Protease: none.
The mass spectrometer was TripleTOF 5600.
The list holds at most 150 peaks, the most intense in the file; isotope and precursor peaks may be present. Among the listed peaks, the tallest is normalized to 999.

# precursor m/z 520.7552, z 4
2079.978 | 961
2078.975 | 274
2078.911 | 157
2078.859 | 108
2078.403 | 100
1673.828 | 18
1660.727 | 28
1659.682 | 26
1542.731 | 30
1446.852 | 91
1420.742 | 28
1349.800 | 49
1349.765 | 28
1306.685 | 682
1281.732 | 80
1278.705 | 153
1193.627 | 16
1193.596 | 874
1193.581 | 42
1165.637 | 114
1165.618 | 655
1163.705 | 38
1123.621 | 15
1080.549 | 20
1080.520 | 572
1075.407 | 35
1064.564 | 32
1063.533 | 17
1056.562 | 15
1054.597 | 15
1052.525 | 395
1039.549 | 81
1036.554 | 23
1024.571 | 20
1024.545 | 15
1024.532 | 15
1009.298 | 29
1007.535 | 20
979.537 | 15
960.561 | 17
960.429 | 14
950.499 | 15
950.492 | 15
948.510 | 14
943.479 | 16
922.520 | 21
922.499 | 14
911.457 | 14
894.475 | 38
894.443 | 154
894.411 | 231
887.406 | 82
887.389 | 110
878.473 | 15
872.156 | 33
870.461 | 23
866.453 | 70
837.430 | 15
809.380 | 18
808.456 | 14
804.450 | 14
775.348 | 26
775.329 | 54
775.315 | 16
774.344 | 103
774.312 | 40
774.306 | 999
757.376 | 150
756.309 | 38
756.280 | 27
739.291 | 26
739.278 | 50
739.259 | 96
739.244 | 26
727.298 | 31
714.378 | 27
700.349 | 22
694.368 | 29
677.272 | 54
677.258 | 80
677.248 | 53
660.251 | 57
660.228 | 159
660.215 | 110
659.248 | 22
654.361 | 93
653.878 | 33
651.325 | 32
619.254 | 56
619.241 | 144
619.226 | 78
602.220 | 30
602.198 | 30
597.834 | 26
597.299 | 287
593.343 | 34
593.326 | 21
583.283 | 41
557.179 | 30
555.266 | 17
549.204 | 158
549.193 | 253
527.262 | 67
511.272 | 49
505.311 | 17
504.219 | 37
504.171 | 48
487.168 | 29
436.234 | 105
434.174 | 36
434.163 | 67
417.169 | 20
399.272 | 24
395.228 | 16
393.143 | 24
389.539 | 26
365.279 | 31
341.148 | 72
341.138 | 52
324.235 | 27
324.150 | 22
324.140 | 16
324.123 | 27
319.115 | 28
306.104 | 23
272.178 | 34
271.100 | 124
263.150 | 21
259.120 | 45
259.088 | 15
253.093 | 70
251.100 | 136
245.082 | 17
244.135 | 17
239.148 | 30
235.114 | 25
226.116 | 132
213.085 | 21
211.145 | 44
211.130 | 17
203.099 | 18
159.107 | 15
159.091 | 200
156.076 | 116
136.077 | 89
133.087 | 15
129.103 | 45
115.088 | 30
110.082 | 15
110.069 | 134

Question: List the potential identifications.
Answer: DKDEIRHWILPQDYDH (prob. 0.99)

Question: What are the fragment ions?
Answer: 110.069 = immonium H, 136.077 = immonium Y, 156.076 = y1, 159.091 = immonium W, 211.145 = LP internal, 226.116 = b2-H2O, 244.135 = b2, 253.093 = y2-H2O, 271.100 = y2, 324.140 = HW internal, 341.148 = b3-H2O, 434.163 = y3, 436.234 = b10^3, 511.272 = b12^3, 549.193 = y4, 583.283 = b5-H2O, 593.326 = IRHW internal, 597.299 = b9^2, 619.226 = PQDYD internal, 659.248 = y5-H2O, 660.228 = y5-NH3, 677.248 = y5, 756.309 = y6-H2O, 757.376 = b6, 774.306 = y6, 775.315 = y6 iso1, 866.453 = a7, 887.389 = y7, 894.443 = b7, 1052.525 = a8, 1080.520 = b8, 1165.618 = a9, 1193.596 = b9, 1278.705 = a10, 1306.685 = b10, 2079.978 = precursor

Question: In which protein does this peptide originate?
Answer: Reticulocalbin-1 (RCN1, Q15293), residues 265 to 280.

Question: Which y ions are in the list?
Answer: y1, y2, y3, y4, y5, y6 and y7.

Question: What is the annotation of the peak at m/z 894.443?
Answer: m/z 894.443 is identified as b7, representing the first 7 residues (DKDEIRH), charge 1+.

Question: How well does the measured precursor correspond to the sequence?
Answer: Using the theoretical m/z of 520.7525, one obtains an error of +5.1 ppm.